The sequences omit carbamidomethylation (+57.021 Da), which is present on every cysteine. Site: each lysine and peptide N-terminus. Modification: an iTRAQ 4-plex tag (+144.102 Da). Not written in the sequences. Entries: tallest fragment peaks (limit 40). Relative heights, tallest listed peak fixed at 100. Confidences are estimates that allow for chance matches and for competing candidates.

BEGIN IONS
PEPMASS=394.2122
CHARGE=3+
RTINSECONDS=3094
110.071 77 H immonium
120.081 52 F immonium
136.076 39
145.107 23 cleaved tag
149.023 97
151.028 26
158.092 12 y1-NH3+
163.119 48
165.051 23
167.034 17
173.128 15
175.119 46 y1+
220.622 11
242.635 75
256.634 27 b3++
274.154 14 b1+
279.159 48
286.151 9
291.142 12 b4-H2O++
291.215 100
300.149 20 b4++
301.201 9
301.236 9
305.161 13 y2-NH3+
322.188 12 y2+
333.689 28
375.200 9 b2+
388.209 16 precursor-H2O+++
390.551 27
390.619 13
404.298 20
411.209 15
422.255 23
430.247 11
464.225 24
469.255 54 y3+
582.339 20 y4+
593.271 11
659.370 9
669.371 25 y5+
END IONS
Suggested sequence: ETHSLFFR (99%)
Chemical formula: C52[13C]3H81N14[15N]O14
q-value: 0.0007
Protein match: Dolichyl-diphosphooligosaccharide--protein glycosyltransferase 48 kDa subunit (DDOST, P39656)
Species: Homo sapiens
Neutral mass: 1179.615 Da

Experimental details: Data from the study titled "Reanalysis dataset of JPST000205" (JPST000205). Organism: Homo sapiens. Quantitative proteomics comparing a metastatic clone of the colorectal cancer cell line HCT116 with its non-metastatic parent clone. Samples were iTRAQ 4-plex labelled (metastatic: 116/117. iTRAQ 4-plex labelled peptides from HCT116 clones, SCX fractionation, reversed-phase LC-MS/MS on LTQ Orbitrap Velos with HCD (and CID) fragmentation. The sample: strain: HCT116; material: cells; health: colorectal cancer; itraq mix: metastatic clone (116, 117) vs non-metastatic parent clone (114, 115). Enzyme used for proteolysis: trypsin. What were the spectra measured on? LTQ Orbitrap Velos.